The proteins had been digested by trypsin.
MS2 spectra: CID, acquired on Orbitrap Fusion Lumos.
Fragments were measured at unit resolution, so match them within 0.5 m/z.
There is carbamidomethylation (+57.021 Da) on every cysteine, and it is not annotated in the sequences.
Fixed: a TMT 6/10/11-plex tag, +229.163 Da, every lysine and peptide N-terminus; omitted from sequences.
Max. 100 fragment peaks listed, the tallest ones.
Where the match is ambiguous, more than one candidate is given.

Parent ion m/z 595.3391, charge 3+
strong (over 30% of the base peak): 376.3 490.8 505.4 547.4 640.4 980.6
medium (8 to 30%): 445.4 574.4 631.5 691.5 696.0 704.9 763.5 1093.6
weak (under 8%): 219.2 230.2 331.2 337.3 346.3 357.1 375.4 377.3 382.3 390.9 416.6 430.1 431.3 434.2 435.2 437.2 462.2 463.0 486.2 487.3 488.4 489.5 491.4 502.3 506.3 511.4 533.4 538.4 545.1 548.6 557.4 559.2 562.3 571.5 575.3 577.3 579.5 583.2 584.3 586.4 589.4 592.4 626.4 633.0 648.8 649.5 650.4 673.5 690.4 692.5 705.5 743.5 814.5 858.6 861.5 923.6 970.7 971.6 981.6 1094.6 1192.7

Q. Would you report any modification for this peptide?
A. None to report.

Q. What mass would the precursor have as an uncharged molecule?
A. Subtract 1.00728 from the m/z and multiply the result by 3: 1782.995 Da.

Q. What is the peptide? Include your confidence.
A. SLGYLCGLVSEK 0.99

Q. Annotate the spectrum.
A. y4^2 = 346.3; y1 = 376.3; y1 13C = 377.3; y6^2 = 431.3; b6^2 = 462.2; b7^2 = 490.8; y2 = 505.4; y2 13C = 506.3; y7^2 = 511.4; b8^2 = 547.4; y3-H2O = 574.4; y3-H2O 13C = 575.3; y3 = 592.4; b10-H2O^2 = 631.5; b10^2 = 640.4; b4 = 650.4; y4-H2O = 673.5; y4 = 691.5; y4 13C = 692.5; b11-H2O^2 = 696.0; b11^2 = 704.9; b5 = 763.5; b6 = 923.6; b7 = 980.6; b7 13C = 981.6; b8 = 1093.6; b8 13C = 1094.6

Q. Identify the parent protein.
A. Trafficking protein particle complex subunit 10 (TRAPPC10, P48553), residues 398 to 409.

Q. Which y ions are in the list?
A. y1, y2, y3, y4, y6 and y7.